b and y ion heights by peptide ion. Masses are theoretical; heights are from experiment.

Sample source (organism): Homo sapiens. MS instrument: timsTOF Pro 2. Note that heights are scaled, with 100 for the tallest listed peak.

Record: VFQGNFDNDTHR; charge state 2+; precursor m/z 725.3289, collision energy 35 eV
247.144 59 b2
375.203 32 b3
413.226 16 y3
432.224 43 b4
528.253 37 y4
546.267 47 b5
642.295 100 y5
693.336 57 b6
757.322 33 y6
904.391 56 y7
1018.434 34 y8
1075.455 42 y9
1203.514 30 y10
1275.539 13 b11
1350.582 26 y11

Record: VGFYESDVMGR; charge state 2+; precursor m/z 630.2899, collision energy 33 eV
232.140 23 y2
304.166 19 b3
363.181 15 y3
462.249 15 y4
467.229 21 b4
577.276 18 y5
596.271 15 b5
664.308 100 y6
793.351 96 y7
798.330 3 b7
956.414 16 y8
1103.483 8 y9
1160.504 36 y10

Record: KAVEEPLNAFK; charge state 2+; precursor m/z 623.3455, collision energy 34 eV
294.181 40 y2
299.208 48 b3
365.218 59 y3
428.250 20 b4
479.261 47 y4
557.293 64 b5
654.346 41 b6
689.398 92 y6
767.430 28 b7
818.441 59 y7
881.473 28 b8
947.483 64 y8
952.510 38 b9
1046.552 100 y9
1099.578 29 b10
1117.589 29 y10

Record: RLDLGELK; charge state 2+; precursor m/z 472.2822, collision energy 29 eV
260.197 18 y2
385.219 30 b3
498.303 26 b4
555.325 27 b5
684.367 100 b6
797.452 27 b7